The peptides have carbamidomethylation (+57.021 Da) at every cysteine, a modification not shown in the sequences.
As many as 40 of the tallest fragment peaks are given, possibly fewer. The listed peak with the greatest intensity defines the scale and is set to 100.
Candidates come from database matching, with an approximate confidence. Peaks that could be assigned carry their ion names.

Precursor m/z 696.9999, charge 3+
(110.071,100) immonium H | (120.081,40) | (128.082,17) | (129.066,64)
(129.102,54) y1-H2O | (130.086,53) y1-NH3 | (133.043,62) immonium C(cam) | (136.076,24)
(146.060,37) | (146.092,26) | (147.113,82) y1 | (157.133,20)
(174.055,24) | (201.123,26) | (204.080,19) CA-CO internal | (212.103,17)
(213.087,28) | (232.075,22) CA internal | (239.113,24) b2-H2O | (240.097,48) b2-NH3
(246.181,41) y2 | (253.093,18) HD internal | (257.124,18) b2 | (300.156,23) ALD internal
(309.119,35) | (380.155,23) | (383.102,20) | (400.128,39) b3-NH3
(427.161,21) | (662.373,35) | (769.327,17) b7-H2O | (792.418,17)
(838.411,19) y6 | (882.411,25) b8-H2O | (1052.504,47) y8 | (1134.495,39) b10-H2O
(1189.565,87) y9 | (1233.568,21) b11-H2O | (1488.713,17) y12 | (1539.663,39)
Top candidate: QQCALDALHDVCEW(kyn)LVK
ID confidence: toss-up, 40%
Competing matches: nothing close
Precursor neutral mass: 2087.978 Da

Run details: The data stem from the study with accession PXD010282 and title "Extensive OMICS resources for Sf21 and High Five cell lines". Species in the dataset: Spodoptera frugiperda and Trichoplusia ni. Sample conditions: strain: Sf21; material: cells; extract: tryptic peptides, high pH reversed-phase prefractionated; method: MaxQuant Andromeda peak list, HCD FTMS. Proteins were proteolysed with trypsin. Fragment m/z values are singly charged equivalents where a charge could be assigned, and as recorded otherwise.